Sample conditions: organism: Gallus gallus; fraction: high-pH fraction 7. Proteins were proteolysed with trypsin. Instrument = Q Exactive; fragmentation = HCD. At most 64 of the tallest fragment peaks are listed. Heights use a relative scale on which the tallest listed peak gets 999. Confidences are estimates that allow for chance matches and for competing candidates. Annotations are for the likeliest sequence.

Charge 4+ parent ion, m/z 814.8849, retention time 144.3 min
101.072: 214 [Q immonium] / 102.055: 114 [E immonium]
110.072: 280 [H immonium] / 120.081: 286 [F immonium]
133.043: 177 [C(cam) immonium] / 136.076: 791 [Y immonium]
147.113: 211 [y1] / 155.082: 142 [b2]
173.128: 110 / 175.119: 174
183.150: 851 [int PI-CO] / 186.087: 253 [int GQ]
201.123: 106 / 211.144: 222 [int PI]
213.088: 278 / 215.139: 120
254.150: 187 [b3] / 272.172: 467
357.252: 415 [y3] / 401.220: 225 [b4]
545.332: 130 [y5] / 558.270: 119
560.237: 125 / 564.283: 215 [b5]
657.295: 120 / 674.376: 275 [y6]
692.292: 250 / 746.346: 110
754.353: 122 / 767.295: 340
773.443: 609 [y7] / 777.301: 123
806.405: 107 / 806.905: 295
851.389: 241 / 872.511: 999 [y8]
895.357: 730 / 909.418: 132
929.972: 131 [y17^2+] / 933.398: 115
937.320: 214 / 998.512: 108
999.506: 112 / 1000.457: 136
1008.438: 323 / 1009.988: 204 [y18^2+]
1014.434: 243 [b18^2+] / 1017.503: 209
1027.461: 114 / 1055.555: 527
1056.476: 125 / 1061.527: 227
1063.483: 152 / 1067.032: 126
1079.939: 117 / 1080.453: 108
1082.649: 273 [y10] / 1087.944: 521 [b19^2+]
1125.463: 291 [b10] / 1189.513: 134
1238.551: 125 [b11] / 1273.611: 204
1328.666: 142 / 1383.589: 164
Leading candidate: PGVFYGQC(cam)SEIC(cam)GANHSYM(ox)PIVVESTPLK - 99%
Molecular formula: C143H218N36O45S3
Error: +2.0 ppm
Share of listed intensity explained: 53%
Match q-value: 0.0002
Order taken from the database: P1-G2, G6-E10, G13-Y18, P20-I21, S25-T26, P27-L28